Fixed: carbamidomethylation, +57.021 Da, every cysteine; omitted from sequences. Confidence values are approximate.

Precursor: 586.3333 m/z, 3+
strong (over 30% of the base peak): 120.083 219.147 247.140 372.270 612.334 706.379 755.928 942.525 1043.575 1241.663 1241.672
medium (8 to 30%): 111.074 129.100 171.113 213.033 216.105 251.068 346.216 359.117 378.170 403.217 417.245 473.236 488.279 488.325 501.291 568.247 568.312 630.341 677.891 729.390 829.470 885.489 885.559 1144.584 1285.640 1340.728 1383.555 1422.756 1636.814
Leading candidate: VFVGLPTTGGVVEEPKK
Match probability: 0.99
PTMs: none; Mass error: +0.6 ppm; Matched intensity: 59%; Cleavages seen: 9 of 16; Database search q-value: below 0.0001; Neutral mass: 1755.978 Da
Explained peaks:
imm F 120.08
y1-H2O 129.10
internal GL 171.11
a2 219.15
b2 247.14
b3 346.22
y5-H2O 612.33
y5 630.34
y13++ 677.89
y14++ 706.38
y15++ 755.93
y16++ 829.47
y8 885.49
y9 942.53
y10 1043.58
y12 1241.67

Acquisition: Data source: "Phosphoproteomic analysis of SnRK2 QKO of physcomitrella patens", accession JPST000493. Peptides were produced with trypsin as the protease. The measurements were made on TripleTOF 5600.